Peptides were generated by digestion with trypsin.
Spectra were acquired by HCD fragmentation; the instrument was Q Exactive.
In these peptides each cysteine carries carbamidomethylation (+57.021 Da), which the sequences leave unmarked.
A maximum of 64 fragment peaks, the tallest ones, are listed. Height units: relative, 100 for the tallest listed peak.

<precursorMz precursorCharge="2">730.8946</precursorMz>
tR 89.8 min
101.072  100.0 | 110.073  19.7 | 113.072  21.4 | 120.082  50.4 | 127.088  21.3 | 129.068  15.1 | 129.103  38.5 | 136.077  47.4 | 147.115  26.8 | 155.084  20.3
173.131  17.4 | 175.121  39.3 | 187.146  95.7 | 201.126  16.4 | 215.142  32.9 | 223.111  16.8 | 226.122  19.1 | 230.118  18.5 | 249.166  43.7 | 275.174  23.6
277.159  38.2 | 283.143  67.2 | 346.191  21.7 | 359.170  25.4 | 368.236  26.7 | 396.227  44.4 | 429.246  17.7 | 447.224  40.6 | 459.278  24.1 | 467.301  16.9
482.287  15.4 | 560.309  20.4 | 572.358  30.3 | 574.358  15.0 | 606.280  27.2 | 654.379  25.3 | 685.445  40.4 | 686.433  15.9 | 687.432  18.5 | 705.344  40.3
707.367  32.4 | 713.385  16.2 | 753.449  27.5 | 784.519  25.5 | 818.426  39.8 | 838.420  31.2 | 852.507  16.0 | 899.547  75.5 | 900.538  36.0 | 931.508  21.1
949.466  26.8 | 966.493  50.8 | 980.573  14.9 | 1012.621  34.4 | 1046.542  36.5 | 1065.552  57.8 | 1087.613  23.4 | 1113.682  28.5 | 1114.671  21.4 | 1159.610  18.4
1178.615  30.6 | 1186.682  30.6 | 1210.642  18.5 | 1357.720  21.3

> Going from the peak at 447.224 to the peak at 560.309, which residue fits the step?
The two peaks differ by 113.085; this matches leucine or isoleucine (L/I), residue mass 113.084.

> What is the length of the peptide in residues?
The peptide is 14 residues long.

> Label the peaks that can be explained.
101.07  immonium Q
120.08  immonium F
127.09  a2
129.10  y1-H2O
147.12  y1
155.08  b2
201.13  y2-NH3
275.17  y3
283.14  b3
368.24  a4
396.23  b4
447.22  y5
560.31  y6
838.42  y8
1065.55  y10

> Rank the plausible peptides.
GPQLVQMFIGDGAK (confidence 99%)

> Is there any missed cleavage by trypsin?
Missed cleavages: none.

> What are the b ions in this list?
b2, b3 and b4.

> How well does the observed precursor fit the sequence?
theoretical_mz=730.8819; error=+17.3 ppm.